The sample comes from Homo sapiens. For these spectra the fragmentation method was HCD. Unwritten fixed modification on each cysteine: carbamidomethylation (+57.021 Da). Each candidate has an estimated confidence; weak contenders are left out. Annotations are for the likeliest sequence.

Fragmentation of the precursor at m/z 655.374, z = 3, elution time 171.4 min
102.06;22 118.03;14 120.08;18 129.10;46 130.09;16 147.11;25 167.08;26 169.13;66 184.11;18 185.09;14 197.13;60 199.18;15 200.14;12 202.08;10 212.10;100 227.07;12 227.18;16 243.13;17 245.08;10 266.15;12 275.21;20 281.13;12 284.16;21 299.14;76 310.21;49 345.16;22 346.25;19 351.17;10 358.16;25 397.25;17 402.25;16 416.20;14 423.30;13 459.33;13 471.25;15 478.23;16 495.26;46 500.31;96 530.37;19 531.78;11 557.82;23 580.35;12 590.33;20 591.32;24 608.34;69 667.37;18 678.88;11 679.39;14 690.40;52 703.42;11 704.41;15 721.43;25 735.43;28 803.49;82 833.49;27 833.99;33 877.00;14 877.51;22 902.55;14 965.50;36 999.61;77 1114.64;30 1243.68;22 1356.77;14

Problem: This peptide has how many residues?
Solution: It has 18 residues.

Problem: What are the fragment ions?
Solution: 147.11 -> y1; 275.21 -> y2; 346.25 -> y3; 459.33 -> y4; 530.37 -> y5; 690.40 -> y6; 803.49 -> y7; 402.25 -> y7^2+; 902.55 -> y8; 999.61 -> y9; 500.31 -> y9^2+; 1114.64 -> y10; 557.82 -> y10^2+; 1243.68 -> y11; 1356.77 -> y12; 678.88 -> y12^2+; 735.43 -> y13^2+; 833.49 -> y15^2+; 877.00 -> y16^2+; 212.10 -> b2; 299.14 -> b3; 495.26 -> b5; 608.34 -> b6; 721.43 -> b7; 965.50 -> b9; 129.10 -> y1-H2O; 130.09 -> y1-NH3; 281.13 -> b3-H2O; 478.23 -> b5-NH3; 590.33 -> b6-H2O; 591.32 -> b6-NH3; 703.42 -> b7-H2O; 704.41 -> b7-NH3; 184.11 -> a2; 580.35 -> a6; 167.08 -> int SP-H2O; 169.13 -> int PV-CO; 185.09 -> int SP; 197.13 -> int PV; 199.18 -> int LL-CO; 200.14 -> int AK; 202.08 -> int NS; 227.07 -> int ED-H2O; 227.18 -> int LL; 243.13 -> int LE; 245.08 -> int ED; 266.15 -> int SPV-H2O; 284.16 -> int SPV; 310.21 -> int PVL; 345.16 -> int LCA; 358.16 -> int LED; 397.25 -> int SPVL; 416.20 -> int CALA; 423.30 -> int PVLL; 471.25 -> int LLED; 667.37 -> int PVLLED; 102.06 -> imm(E); 679.39 -> y12^2+ isotope; 833.99 -> y15^2+ isotope; 877.51 -> y16^2+ isotope

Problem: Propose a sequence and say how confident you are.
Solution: PNSPVLLEDPVLCALAKK [99%]

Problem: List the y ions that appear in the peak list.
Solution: y1, y2, y3, y4, y5, y6, y7, y8, y9, y10, y11, y12, y13, y15 and y16.

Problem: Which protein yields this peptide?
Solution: Aldo-keto reductase family 1 member C1 (AKR1C1, Q04828), residues 230 to 247; the same sequence is also encoded elsewhere (other genes: 3).